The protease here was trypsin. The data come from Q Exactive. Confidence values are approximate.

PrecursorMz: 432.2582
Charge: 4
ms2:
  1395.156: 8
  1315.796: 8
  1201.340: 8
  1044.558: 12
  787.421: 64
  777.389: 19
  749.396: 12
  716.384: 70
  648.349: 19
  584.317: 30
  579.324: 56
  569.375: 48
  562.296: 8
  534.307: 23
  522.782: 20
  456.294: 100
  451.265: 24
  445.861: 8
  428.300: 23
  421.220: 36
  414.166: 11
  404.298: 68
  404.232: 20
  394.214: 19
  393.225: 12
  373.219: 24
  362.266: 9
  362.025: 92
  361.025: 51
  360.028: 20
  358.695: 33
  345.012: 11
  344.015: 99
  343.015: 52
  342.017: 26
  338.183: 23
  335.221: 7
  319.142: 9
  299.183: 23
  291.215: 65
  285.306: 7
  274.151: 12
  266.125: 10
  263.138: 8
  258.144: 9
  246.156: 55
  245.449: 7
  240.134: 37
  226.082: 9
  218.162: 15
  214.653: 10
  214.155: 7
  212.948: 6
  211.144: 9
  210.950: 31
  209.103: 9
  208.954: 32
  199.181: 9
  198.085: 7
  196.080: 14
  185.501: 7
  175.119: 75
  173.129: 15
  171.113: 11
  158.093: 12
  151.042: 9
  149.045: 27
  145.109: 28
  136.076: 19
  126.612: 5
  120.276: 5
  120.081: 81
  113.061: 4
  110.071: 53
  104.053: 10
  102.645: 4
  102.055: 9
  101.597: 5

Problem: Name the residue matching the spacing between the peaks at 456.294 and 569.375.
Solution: The difference is 113.081, which corresponds to leucine or isoleucine (L/I), residue mass 113.084.

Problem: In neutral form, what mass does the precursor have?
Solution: From (m/z − 1.00728) × 4 we get 1725.004 Da.

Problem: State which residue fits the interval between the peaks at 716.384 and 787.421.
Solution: Difference 71.037, in line with alanine (A) (residue mass 71.037).

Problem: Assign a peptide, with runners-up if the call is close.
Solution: [+144.1021]-TPILLGSLAHQIYR
Assignment confidence: near certain

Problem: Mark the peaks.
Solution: y1 at 175.12, y2 at 338.18, y3 at 451.27, y4 at 579.32, y5 at 716.38, y5++ at 358.70, y6 at 787.42, y6++ at 394.21, y9 at 1044.56, y9++ at 522.78, b1 at 246.16, b3 at 456.29, b4 at 569.38, y1-NH3 at 158.09, y4-NH3 at 562.30, a1 at 218.16, a3 at 428.30, int(LGS-H2O) at 240.13, int(LGS) at 258.14, Imm-H at 110.07, Imm-Y at 136.08, cleaved tag at 145.11

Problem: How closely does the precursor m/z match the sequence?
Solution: The theoretical m/z is 432.2588, which gives an error of -1.3 ppm.